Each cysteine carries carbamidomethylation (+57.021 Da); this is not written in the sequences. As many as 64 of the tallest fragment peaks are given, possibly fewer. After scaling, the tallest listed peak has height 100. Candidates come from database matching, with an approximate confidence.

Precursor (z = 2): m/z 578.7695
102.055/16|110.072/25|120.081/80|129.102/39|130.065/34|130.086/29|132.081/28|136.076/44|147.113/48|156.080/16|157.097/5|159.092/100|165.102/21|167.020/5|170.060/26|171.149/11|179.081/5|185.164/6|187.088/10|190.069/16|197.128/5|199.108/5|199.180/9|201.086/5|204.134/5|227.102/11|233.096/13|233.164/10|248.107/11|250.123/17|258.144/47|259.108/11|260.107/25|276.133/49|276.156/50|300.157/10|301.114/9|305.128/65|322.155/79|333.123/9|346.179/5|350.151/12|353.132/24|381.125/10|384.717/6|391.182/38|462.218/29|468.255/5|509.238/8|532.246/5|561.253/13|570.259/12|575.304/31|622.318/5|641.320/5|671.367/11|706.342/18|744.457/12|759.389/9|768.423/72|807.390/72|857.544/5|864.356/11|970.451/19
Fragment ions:
102.055 imm E
129.102 y(1)-H2O
130.086 y(1)-NH3
136.076 imm Y
147.113 y(1)
159.092 imm W
233.096 internal TM
258.144 y(2)-H2O
276.156 y(2)
300.157 internal LAN(+0.98)
322.155 a(2)
346.179 internal TML
350.151 b(2)
391.182 y(3)
462.218 y(4)
570.259 parent-NH3(2+)
575.304 y(5)
706.342 y(6)
807.390 y(7)
864.356 b(7)-NH3
970.451 y(8)
Assignment: WYTMLAN(+0.98)EK
ID confidence: secure, 99%
Also possible: -
PTMs: deamidation on N7
Error: -2.2 ppm
Share of listed intensity explained: 50%
Backbone bonds with an ion: 8 of 8
Protein: SPRY domain-containing protein 4 (SPRYD4, Q8WW59)
Measured neutral mass: 1155.524 Da
Order not fixed by the main ion series: none

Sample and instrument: The specimen is from Homo sapiens. Conditions of this sample: method: Q Exactive, LC-MS/MS. Protease for the digest: trypsin. The experiment used HCD for fragmentation.